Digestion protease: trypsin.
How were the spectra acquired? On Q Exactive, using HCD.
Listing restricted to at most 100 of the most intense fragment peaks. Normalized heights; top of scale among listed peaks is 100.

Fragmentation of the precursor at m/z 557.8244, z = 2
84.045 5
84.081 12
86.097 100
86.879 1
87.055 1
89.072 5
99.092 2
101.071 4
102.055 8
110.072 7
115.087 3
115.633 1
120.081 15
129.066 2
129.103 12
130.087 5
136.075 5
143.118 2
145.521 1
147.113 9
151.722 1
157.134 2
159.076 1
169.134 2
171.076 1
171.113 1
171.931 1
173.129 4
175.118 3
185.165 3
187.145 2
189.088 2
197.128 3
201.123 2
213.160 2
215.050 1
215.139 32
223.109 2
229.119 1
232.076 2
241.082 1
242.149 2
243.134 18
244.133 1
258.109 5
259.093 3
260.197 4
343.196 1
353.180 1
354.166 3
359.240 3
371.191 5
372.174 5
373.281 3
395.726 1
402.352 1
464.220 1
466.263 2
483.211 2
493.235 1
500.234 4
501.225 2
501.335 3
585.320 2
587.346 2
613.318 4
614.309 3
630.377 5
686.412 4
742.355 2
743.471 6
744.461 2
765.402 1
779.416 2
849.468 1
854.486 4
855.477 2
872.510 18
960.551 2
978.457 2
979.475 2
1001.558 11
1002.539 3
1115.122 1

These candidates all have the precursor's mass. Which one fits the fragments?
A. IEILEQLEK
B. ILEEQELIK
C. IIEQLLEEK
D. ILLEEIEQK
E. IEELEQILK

Answer: E

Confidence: secure
Labelled peaks: [(84.05, "immonium E-H2O"), (84.08, "immonium K-NH3"), (86.10, "immonium L/I"), (101.07, "immonium Q"), (102.06, "immonium E"), (129.10, "y1-H2O"), (130.09, "y1-NH3"), (147.11, "y1"), (215.14, "a2"), (241.08, "EE-H2O internal"), (242.15, "QI internal"), (243.13, "b2"), (258.11, "EQ internal"), (259.09, "EE internal"), (260.20, "y2"), (353.18, "LEQ-H2O internal"), (354.17, "b3-H2O"), (371.19, "LEQ internal"), (372.17, "b3"), (373.28, "y3"), (500.23, "ELEQ internal"), (501.34, "y4"), (614.31, "b5"), (630.38, "y5"), (742.36, "b6"), (743.47, "y6"), (854.49, "y7-H2O"), (855.48, "y7-NH3"), (872.51, "y7"), (1001.56, "y8")]